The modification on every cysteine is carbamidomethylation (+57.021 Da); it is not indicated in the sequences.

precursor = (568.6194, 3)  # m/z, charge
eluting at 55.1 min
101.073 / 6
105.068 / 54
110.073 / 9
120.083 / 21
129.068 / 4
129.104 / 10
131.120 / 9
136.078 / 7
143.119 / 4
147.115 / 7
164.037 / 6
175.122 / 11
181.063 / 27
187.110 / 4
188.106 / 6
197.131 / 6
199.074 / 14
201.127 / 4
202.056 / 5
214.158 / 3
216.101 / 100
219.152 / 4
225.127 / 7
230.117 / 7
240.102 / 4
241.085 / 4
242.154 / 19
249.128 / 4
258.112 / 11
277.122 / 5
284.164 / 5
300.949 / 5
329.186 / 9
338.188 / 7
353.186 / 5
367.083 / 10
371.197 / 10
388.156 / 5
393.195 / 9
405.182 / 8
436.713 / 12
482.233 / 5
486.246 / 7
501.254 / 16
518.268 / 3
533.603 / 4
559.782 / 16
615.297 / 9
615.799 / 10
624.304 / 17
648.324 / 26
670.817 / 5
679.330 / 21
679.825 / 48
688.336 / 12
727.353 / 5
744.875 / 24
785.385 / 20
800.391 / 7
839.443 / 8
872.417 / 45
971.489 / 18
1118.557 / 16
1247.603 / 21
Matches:
* SQIQEFVSHFYYR [very strong]
Formula: C80H110N20O22 | Theoretical neutral mass: 1702.8104 Da | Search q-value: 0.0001 | Protein: Glucose-6-phosphate 1-dehydrogenase (zwf, A0A1D2LZM3) | Location: 72-84 | Neutral mass: 1702.836 Da | Residues whose order the peaks leave open: S1-Q2
Peaks accounted for:
101.073 / 6 imm. Q
105.068 / 54 ?
110.073 / 9 imm. H
120.083 / 21 imm. F
129.068 / 4 ?
129.104 / 10 ?
131.120 / 9 ?
136.078 / 7 imm. Y
143.119 / 4 ?
147.115 / 7 ?
164.037 / 6 ?
175.122 / 11 y_1
181.063 / 27 ?
187.110 / 4 int VS
188.106 / 6 a_2
197.131 / 6 ?
199.074 / 14 b_2-NH3
201.127 / 4 ?
202.056 / 5 ?
214.158 / 3 int QI-CO
216.101 / 100 b_2
219.152 / 4 ?
225.127 / 7 ?
230.117 / 7 int QE-CO
240.102 / 4 int QE-H2O
241.085 / 4 ?
242.154 / 19 int QI
249.128 / 4 int EF-CO
258.112 / 11 int QE
277.122 / 5 int EF
284.164 / 5 ?
300.949 / 5 ?
329.186 / 9 b_3
338.188 / 7 y_2
353.186 / 5 int IQE-H2O
367.083 / 10 ?
371.197 / 10 int IQE
388.156 / 5 ?
393.195 / 9 y_5^2
405.182 / 8 int QEF
436.713 / 12 y_6^2
482.233 / 5 ?
486.246 / 7 y_7^2
501.254 / 16 y_3
518.268 / 3 int IQEF
533.603 / 4 ?
559.782 / 16 y_8^2
615.297 / 9 y_9-H2O^2
615.799 / 10 y_9-H2O^2+i
624.304 / 17 y_9^2
648.324 / 26 y_4
670.817 / 5 ?
679.330 / 21 y_10-H2O^2
679.825 / 48 y_10-NH3^2
688.336 / 12 y_10^2
727.353 / 5 ?
744.875 / 24 y_11^2
785.385 / 20 y_5
800.391 / 7 y_12-NH3^2
839.443 / 8 ?
872.417 / 45 y_6
971.489 / 18 y_7
1118.557 / 16 y_8
1247.603 / 21 y_9

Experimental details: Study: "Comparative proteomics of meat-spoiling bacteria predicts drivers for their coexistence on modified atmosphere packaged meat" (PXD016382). Sample details: material: bacterial cells; medium: meat simulation medium; time: exponential growth phase. The proteins were cleaved with trypsin. Fragmentation: HCD; instrument: Q Exactive HF-X.